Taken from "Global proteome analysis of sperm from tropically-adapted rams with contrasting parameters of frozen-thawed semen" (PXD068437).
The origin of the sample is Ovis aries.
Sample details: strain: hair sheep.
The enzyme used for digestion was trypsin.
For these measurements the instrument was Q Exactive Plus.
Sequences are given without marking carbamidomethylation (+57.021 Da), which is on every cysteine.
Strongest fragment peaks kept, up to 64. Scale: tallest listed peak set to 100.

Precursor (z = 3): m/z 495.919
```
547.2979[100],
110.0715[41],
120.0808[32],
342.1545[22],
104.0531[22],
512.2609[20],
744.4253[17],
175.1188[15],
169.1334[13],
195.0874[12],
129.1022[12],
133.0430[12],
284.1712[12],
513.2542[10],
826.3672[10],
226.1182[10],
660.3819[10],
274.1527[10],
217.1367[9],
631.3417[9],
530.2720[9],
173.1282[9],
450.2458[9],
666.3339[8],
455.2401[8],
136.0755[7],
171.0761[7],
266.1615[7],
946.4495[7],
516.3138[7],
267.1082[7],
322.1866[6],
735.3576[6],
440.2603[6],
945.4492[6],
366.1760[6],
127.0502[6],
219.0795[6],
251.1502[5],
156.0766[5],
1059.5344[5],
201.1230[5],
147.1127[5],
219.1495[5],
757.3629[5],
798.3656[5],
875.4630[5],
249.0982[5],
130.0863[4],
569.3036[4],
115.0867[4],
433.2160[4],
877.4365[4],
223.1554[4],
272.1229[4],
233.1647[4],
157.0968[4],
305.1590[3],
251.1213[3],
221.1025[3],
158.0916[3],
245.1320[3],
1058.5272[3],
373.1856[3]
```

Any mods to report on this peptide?
No modification to report.

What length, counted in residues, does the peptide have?
13 amino acid residues.

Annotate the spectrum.
* 175.1188 = y1
* 322.1866 = y2
* 450.2458 = y3
* 547.2979 = y4
* 274.1527 = y4++
* 660.3819 = y5
* 877.4365 = y7
* 195.0874 = b2
* 342.1545 = b3
* 455.2401 = b4
* 512.2609 = b5
* 305.1590 = b6++
* 666.3339 = b7
* 826.3672 = b8
* 158.0916 = y1-NH3
* 433.2160 = y3-NH3
* 530.2720 = y4-NH3
* 798.3656 = a8
* 226.1182 = int(PQ)
* 373.1856 = int(PQF)
* 110.0715 = Imm-H
* 120.0808 = Imm-F
* 133.0430 = Imm-C(cam)

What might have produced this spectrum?
GHFIGPGCLPQFR
Probability correct: 99%

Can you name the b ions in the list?
b2, b3, b4, b5, b6, b7 and b8.